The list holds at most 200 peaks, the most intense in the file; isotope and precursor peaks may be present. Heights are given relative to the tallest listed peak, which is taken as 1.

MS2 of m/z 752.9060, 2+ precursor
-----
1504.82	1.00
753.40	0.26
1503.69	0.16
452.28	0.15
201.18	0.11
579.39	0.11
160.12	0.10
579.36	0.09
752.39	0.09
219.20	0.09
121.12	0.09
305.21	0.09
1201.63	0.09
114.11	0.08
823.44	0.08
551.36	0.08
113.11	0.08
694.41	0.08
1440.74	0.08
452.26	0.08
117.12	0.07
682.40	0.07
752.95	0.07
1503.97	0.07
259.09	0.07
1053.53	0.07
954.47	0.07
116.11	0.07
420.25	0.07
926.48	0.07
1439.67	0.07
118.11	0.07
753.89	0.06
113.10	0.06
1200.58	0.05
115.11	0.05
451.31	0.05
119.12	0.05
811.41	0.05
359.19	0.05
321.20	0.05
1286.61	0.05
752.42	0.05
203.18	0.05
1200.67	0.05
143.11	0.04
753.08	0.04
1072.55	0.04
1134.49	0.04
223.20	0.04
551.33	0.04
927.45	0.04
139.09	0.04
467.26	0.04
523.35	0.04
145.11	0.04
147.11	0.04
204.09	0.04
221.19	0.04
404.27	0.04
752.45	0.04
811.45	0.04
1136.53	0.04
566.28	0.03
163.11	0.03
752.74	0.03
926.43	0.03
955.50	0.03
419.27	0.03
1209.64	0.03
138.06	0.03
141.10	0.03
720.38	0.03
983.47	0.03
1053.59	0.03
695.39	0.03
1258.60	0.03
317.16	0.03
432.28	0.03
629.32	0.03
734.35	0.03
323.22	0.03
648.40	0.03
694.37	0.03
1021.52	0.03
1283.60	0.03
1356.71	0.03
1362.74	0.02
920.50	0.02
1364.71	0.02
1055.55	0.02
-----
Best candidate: (+304.21)-FVMEN(+0.98)GAK(+304.21) (confident, 99%)
Mods: an iTRAQ 8-plex tag on the N-terminus, deamidation on N5 and an iTRAQ 8-plex tag on K8
Formula: C53[13C]14H109N15[15N]2O19S
Monoisotopic mass: 1503.8217 Da
Precursor mass error: -16.1 ppm
Backbone bonds with an ion: 6 of 7
Observed mass: 1503.797 Da
Stretches of unproven order: A7-K8
Explained peaks: tag reporter at 113.10, tag reporter at 113.11, tag reporter at 114.11, tag reporter at 115.11, tag reporter at 116.11, tag reporter at 117.12, tag reporter at 118.11, tag reporter at 119.12, tag reporter at 121.12, b1 at 452.28, a2 at 523.35, b2 at 551.36, y3 at 579.39, b3 at 682.40, y4 at 694.41, b4 at 811.45, y5 at 823.44, b5 at 926.48, y6 at 954.47, a6 at 955.50, b6 at 983.47

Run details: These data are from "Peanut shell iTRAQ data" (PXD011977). The sample was obtained from Arachis hypogaea. Sample conditions: run type: fraction series; material: shell; extract: high-pH reversed-phase peptide fraction; itraq channels: mixed treatment conditions. Proteolytic enzyme: trypsin. Run on TripleTOF 5600.